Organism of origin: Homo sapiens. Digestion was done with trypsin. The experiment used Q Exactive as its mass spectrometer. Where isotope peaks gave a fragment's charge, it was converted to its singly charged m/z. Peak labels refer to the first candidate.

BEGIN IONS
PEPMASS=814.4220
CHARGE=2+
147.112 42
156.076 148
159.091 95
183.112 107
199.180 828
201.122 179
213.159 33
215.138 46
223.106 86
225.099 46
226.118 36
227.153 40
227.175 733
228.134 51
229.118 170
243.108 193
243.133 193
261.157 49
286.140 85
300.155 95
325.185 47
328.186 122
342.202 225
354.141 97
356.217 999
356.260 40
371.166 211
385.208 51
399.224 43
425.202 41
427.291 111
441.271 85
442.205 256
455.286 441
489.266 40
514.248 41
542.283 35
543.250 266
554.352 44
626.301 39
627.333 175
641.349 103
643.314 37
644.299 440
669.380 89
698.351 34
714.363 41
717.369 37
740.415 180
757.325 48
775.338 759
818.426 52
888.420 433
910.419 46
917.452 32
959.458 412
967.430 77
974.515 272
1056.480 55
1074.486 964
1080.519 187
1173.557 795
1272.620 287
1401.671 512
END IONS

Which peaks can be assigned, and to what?
y(1) +H = 156.08, y(2) +S = 243.11, y(3) +Q = 371.17, y(4) +A = 442.21, y(5) +T = 543.25, y(6) +T = 644.30, y(7) +M = 775.34, y(8) +I = 888.42, y(9) +A = 959.46, y(10) +D = 1074.49, y(11) +V = 1173.56, y(12) +V = 1272.62, y(13) +E = 1401.67, b(2) +II = 227.18, b(3) +E = 356.22, b(4) +V = 455.29, b(5) +V = 554.35, b(6) +D = 669.38, b(7) +A = 740.42, y(2)-H2O = 225.10, y(3)-NH3 = 354.14, y(7)-H2O = 757.33, y(10)-H2O = 1056.48, a(2) = 199.18, a(4) = 427.29, int. EV-CO = 201.12, int. IE-CO = 215.14, int. EV = 229.12, int. IE = 243.13, int. VDA = 286.14, int. DAI = 300.16, int. EVV = 328.19, int. IEV = 342.20, int. VVDA = 385.21, int. VDAI = 399.22, int. IEVV = 441.27

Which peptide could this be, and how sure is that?
1. IIEVVDAIMTTAQSH | 0.99

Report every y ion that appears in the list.
y1, y2, y3, y4, y5, y6, y7, y8, y9, y10, y11, y12 and y13.